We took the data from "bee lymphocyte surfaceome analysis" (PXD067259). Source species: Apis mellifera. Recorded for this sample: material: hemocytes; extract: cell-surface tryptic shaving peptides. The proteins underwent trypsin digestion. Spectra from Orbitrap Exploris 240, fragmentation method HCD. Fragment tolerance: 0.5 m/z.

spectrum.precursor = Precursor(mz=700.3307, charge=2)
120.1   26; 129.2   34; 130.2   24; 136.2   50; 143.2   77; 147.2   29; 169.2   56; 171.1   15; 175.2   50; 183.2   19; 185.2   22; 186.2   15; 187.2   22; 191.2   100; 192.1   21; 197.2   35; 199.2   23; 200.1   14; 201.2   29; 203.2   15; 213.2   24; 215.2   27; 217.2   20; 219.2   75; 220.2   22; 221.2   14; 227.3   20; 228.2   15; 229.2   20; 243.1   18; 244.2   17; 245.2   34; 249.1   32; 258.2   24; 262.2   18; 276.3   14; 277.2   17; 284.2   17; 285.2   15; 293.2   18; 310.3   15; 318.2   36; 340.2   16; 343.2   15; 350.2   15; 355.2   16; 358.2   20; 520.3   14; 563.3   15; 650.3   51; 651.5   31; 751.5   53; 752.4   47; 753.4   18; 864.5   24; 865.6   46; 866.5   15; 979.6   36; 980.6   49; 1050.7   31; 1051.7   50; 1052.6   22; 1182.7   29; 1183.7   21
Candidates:
1. SMMADLTSSTISR: 99%
PTMs: none
Theoretical neutral mass: 1398.6483 Da
Matched intensity: 29%
Backbone bonds with an ion: 9 of 12
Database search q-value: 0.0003
Protein match: Abasic site processing protein HMCES (LOC408900, A0A7M7GXF1)
Protein positions: 630-642
Protein's organism: Apis mellifera
Neutral mass: 1398.647 Da
Assigned peaks:
- 175.2: y_1+
- 191.2: a_2+
- 201.2: b_2-H2O+
- 219.2: b_2+
- 245.2: y_2-NH3+
- 262.2: y_2+
- 350.2: b_3+
- 563.3: y_5+
- 650.3: y_6+
- 751.5: y_7+
- 864.5: y_8+
- 979.6: y_9+
- 1050.7: y_10+